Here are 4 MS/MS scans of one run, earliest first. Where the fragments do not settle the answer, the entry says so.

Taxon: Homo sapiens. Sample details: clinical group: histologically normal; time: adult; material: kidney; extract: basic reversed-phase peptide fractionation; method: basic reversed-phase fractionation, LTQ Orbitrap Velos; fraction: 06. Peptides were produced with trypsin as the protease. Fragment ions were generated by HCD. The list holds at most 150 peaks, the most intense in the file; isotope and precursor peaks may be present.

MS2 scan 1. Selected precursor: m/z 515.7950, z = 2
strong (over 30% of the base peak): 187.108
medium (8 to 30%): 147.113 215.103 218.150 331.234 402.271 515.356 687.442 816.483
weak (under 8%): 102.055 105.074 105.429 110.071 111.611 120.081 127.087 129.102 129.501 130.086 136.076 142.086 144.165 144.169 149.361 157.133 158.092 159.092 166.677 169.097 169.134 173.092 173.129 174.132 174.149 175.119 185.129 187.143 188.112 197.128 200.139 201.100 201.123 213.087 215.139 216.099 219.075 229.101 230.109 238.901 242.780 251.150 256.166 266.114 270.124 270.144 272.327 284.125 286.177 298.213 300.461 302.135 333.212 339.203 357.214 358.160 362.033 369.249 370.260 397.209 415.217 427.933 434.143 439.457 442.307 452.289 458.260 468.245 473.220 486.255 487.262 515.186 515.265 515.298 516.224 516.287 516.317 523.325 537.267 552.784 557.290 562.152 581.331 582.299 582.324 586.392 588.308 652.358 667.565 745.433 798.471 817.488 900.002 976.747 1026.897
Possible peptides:
1. DVQ[+0.9840]TALALAK (99%)
Monoisotopic mass: 1029.5706 Da
Fragment assignments: 129.10 y1-H2O; 130.09 y1-NH3; 147.11 y1; 157.13 int. AL-CO; 173.09 int. TA; 185.13 int. AL; 187.11 a2; 188.11 a2 13C; 200.14 y2-H2O; 201.12 y2-NH3; 215.10 b2; 218.15 y2; 256.17 int. ALA; 284.13 int. Q[+0.9840]TA-H2O; 286.18 int. TAL; 298.21 int. LAL; 302.14 int. Q[+0.9840]TA; 331.23 y3; 357.21 int. TALA; 369.25 int. ALAL; 402.27 y4; 415.22 int. Q[+0.9840]TAL; 586.39 y6; 687.44 y7; 798.47 y8-H2O; 816.48 y8; 817.49 y8 13C

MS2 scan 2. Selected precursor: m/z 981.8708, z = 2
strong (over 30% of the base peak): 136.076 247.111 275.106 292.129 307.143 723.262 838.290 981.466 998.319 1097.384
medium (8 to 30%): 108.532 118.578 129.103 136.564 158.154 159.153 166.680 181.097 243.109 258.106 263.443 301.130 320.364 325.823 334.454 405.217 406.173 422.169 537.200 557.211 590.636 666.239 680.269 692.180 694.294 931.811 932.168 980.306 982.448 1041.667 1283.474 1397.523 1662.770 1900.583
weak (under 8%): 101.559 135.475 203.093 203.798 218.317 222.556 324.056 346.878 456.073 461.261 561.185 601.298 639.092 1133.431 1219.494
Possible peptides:
1. C[+57.0215]IYQ[+0.9840]NWVC[+57.0215]DGEDDC[+57.0215]K (75%)
2. C[+57.0215]IYQN[+0.9840]WVC[+57.0215]DGEDDC[+57.0215]K (25%)
Positional isomers that this scan does not fully resolve.
Fragment assignments, taking the likeliest candidate: 129.10 y1-H2O; 136.08 imm Y; 301.13 int. NW; 307.14 y2; 422.17 y3; 537.20 y4; 666.24 y5; 680.27 b5; 723.26 y6; 838.29 y7; 998.32 y8; 1097.38 y9; 1283.47 y10; 1397.52 y11

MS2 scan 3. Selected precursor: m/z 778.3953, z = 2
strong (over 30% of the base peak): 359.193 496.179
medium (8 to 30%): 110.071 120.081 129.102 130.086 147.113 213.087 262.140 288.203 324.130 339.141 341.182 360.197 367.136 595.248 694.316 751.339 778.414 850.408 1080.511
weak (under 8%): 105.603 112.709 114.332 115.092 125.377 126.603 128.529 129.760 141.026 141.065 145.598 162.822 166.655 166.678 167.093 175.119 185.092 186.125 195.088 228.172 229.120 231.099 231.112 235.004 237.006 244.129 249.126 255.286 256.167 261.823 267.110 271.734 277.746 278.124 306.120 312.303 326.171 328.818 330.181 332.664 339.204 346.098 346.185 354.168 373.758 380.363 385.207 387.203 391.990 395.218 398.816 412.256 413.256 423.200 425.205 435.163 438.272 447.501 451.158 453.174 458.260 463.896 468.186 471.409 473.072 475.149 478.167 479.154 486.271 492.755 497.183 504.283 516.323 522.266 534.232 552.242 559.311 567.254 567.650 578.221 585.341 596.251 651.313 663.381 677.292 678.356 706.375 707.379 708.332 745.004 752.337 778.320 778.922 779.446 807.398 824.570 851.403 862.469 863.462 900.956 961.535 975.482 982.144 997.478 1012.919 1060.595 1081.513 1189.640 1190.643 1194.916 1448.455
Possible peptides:
1. [+43.0058]-EGHEVVGVFTVPDK (99%)
Monoisotopic mass: 1554.7678 Da
Fragment assignments: 110.07 imm H; 120.08 imm F; 129.10 y1-H2O; 130.09 y1-NH3; 147.11 y1; 167.09 int. GH-CO; 185.09 int. PD-CO; 195.09 int. GH; 213.09 int. PD; 229.12 int. EV; 231.11 int. FT-H2O; 244.13 y2-H2O; 249.13 int. FT; 256.17 int. VVG; 262.14 y2; 267.11 int. HE; 306.12 int. GHE-H2O; 324.13 int. GHE; 339.14 a3; 341.18 y3-H2O; 359.19 y3; 360.20 y3 13C; 367.14 b3; 385.21 int. EVVG; 423.20 int. GHEV; 458.26 y4; 468.19 a4; 478.17 b4-H2O; 496.18 b4; 497.18 b4 13C; 559.31 y5; 567.25 a5; 595.25 b5; 596.25 b5 13C; 694.32 b6; 706.38 y6; 707.38 y6 13C; 751.34 b7; 752.34 b7 13C; 850.41 b8; 862.47 y8; 961.54 y9; 997.48 b9; 1060.60 y10; 1080.51 b10-H2O; 1081.51 b10-H2O 13C; 1189.64 y11; 1190.64 y11 13C

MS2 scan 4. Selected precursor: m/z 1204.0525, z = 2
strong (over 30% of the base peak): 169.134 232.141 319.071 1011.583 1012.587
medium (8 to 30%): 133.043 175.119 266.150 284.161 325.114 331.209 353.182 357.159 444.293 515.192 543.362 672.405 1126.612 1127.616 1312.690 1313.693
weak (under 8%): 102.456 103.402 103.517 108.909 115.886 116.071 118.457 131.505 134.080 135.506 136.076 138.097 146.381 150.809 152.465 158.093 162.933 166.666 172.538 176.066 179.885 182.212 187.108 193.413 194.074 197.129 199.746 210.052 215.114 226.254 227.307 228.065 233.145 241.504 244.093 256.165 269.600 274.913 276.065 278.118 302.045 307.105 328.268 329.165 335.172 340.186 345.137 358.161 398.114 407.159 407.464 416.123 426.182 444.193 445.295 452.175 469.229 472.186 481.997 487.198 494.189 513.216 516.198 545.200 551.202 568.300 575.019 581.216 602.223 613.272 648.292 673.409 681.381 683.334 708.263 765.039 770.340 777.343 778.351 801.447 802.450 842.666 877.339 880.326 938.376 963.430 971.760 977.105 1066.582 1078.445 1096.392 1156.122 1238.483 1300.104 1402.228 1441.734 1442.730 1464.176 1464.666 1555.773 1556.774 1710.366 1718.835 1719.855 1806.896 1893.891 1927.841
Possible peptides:
1. [+43.0058]-DC[+57.0215]PVSSYNEWDPLEEVIVGR (99%)
Monoisotopic mass: 2406.0798 Da
Fragment assignments: 133.04 imm C(cam); 136.08 imm Y; 158.09 y1-NH3; 169.13 int. PV-CO; 175.12 y1; 187.11 int. VS; 197.13 int. PV; 215.11 y2-NH3; 232.14 y2; 233.15 y2 13C; 244.09 int. NE; 266.15 int. PVS-H2O; 284.16 int. PVS; 319.07 b2; 331.21 y3; 340.19 int. PLE; 357.16 int. C[+57.0215]PV; 358.16 int. EEV; 398.11 b3-H2O; 407.16 int. YNE; 416.12 b3; 444.19 int. C[+57.0215]PVS; 444.29 y4; 445.30 y4 13C; 452.18 int. SSYN; 469.23 int. PLEE; 487.20 a4; 494.19 int. SYNE; 515.19 b4; 516.20 b4 13C; 543.36 y5; 545.20 int. NEWD; 568.30 int. PLEEV; 602.22 b5; 672.41 y6; 673.41 y6 13C; 681.38 int. PLEEVI; 801.45 y7; 802.45 y7 13C; 1011.58 y9; 1012.59 y9 13C; 1126.61 y10; 1127.62 y10 13C; 1312.69 y11; 1313.69 y11 13C; 1441.73 y12; 1442.73 y12 13C; 1555.77 y13; 1556.77 y13 13C; 1718.84 y14